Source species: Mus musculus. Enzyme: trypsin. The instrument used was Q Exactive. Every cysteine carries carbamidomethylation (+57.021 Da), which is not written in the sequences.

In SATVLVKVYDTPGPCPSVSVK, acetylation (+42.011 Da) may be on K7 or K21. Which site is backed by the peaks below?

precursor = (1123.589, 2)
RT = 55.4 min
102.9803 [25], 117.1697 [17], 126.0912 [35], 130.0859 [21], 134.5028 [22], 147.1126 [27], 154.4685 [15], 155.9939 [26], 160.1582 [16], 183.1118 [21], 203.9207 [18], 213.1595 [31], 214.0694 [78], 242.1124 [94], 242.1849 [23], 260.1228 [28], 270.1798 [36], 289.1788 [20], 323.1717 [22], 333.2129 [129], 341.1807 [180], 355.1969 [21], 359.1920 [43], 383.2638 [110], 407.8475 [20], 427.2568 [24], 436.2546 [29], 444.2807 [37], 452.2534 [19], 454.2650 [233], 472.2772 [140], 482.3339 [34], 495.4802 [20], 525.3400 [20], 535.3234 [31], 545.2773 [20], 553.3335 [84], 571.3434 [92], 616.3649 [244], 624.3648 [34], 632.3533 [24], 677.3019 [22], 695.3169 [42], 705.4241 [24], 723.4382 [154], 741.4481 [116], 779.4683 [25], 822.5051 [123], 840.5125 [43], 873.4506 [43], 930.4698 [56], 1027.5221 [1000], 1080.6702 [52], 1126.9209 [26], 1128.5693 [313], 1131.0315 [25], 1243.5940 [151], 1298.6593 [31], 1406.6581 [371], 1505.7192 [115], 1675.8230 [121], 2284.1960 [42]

Judged by y10 at 1027.5221, y11 at 1128.5693 and y13 at 1406.6581, the fit is to K7 and not to K21. The site is K7: SATVLVK[Acetyl]VYDTPGPCPSVSVK.

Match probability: 99%
Peaks accounted for: 147.1126 is y1 | 333.2129 is y3 | 616.3649 is y6 | 873.4506 is y8 | 930.4698 is y9 | 1027.5221 is y10 | 1128.5693 is y11 | 1243.5940 is y12 | 1406.6581 is y13 | 1505.7192 is y14 | 1675.8230 is y15 | 260.1228 is b3 | 359.1920 is b4 | 472.2772 is b5 | 571.3434 is b6 | 741.4481 is b7 | 840.5125 is b8 | 130.0859 is y1-17 | 695.3169 is y13-17^2 | 242.1124 is b3-18 | 341.1807 is b4-18 | 454.2650 is b5-18 | 553.3335 is b6-18 | 723.4382 is b7-18 | 822.5051 is b8-18 | 444.2807 is a5 | 213.1595 is internal VL | 242.1849 is internal VK[Acetyl]-28 | 270.1798 is internal VK[Acetyl] | 383.2638 is internal LVK[Acetyl] | 482.3339 is internal VLVK[Acetyl] | 126.0912 is Imm-K(ac)-17